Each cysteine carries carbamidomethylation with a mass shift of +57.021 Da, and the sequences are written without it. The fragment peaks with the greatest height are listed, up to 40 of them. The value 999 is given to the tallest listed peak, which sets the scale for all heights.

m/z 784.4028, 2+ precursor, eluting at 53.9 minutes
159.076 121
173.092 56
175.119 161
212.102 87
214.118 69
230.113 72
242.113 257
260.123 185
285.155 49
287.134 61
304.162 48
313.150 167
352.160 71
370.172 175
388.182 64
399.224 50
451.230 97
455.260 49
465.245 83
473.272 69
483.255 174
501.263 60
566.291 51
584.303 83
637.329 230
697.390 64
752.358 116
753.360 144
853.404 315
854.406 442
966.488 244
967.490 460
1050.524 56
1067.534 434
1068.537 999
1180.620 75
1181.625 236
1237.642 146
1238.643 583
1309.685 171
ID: TGTAGLTLTDSVFER
Probability: 99%
Modified residues: none; Monoisotopic mass: 1566.7890 Da; Share of listed intensity explained: 50%; Precursor neutral mass: 1566.791 Da; Order taken from the database: T1-G2, S11-V12
Ion assignments: y9 = 1067.534, y7 = 853.404, b3-H2O = 242.113, y8 = 966.488, y5 = 637.329, b3 = 260.123, b5-H2O = 370.172, b6-H2O = 483.255, b4-H2O = 313.150, y1 = 175.119, y11 = 1237.642, b2 = 159.076, y6 = 752.358, y3 = 451.230, internal GTA-H2O = 212.102, b7-H2O = 584.303, y10 = 1180.620, internal GTA = 230.113, a6 = 473.272, b5 = 388.182, b8-H2O = 697.390, y2-NH3 = 287.134, b6 = 501.263, internal TA = 173.092, y2 = 304.162

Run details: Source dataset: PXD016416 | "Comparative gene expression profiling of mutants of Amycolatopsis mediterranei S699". Taxon: Amycolatopsis mediterranei S699. Experimental condition: material: cells. The proteins were cleaved with trypsin. Which instrument? Q Exactive.